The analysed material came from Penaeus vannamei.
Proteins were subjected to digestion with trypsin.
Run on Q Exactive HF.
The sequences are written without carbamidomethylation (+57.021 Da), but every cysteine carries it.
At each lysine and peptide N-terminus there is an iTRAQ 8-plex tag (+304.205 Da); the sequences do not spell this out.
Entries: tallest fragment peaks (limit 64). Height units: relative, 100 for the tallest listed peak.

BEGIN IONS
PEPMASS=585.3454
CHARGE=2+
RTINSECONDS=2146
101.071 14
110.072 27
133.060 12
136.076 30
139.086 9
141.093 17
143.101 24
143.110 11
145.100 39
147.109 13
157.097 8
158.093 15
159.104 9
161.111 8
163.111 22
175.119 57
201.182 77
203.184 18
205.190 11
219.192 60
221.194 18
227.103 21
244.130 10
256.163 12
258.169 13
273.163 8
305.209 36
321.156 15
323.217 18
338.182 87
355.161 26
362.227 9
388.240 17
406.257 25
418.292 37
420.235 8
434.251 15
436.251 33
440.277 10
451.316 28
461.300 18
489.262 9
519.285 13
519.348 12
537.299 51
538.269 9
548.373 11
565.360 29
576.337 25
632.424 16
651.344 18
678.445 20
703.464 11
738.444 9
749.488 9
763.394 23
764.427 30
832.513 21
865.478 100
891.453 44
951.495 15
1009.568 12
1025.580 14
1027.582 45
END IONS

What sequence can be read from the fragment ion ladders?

Precursor (2+) at m/z 585.3454: neutral mass 1168.676 Da.

y ions read from the C-terminal end; the starting point is water plus a proton (19.018):
y1 175.119: +156.101 = R
y2 338.182: +163.063 = Y
y4 538.269: +200.087 = possibly A + E (order not shown)
y5 651.344: +113.075 = L/I
y6 764.427: +113.083 = L/I
Step from the final y ion to the whole peptide (MH+): 405.26 = T with the terminal +304.21

For the b series, read from the N-terminus and start from a proton (1.007):
b1 406.257: +405.250 = T with the terminal +304.21
b2 519.348: +113.091 = L/I
b3 632.424: +113.076 = L/I
b4 703.464: +71.040 = A
b5 832.513: +129.049 = E
Going from the last b ion to the whole peptide (MH+ minus water): 319.16 = possibly R + Y (order not shown)

Peptide: TILAEYR | calculated mass: 1168.676 Da. Telling L from I takes more than these masses.

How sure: 99%
Annotation:
ion	m/z
Y immonium	136.076
y1-NH3	158.093
y1	175.119
y2-NH3	321.156
y2	338.182
b1	406.257
b2	519.348
y4	538.269
precursor-H2O++	576.337
b3	632.424
y5	651.344
b4	703.464
y6	764.427
b5	832.513